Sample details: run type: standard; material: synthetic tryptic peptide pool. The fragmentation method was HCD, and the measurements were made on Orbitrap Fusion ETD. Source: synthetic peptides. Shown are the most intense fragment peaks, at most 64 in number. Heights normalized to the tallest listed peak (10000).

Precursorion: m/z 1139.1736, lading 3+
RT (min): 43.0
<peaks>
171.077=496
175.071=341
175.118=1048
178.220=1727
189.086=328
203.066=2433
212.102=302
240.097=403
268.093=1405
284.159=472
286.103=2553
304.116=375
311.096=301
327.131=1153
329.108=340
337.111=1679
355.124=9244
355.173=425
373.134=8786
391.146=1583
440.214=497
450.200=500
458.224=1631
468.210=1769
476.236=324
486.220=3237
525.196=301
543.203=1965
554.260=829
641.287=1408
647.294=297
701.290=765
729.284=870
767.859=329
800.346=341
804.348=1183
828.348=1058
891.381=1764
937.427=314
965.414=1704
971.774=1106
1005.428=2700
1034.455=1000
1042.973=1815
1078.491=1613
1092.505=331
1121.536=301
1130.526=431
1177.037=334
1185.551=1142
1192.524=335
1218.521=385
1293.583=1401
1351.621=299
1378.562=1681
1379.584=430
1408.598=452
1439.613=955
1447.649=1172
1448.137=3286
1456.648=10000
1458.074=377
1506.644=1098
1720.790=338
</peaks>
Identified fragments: 175.118 y1, 554.260 y4, 641.287 y5, 804.348 y6, 891.381 y7, 1005.428 y8, 1218.521 y10, 1378.562 y11, 1506.644 y12, 1042.973 y17²⁺, 1092.505 y18²⁺, 1185.551 y19²⁺, 1293.583 y21²⁺, 1456.648 y24²⁺, 203.066 b2, 304.116 b3, 391.146 b4, 450.200 y3-NH3, 1034.455 y17-NH3²⁺, 1177.037 y19-NH3²⁺, 1447.649 y24-H2O²⁺, 1448.137 y24-NH3²⁺, 286.103 b3-H2O, 373.134 b4-H2O, 486.220 b5-H2O, 1379.584 b24-NH3²⁺, 175.071 a2, 171.077 internal ST-H2O, 189.086 internal ST, 212.102 internal PN, 327.131 internal PND, 440.214 internal IPND, 543.203 internal PNDTD, 729.284 internal PNDTDW
Peptide call: DSTSIPNDTDWVHLNTLQC[+57.0215]NVNSYSSYER
Assignment confidence: firm
Elemental formula: C144H215N41O54S
Mass error: -2.0 ppm
Matched intensity: 65%
Measured neutral mass: 3414.499 Da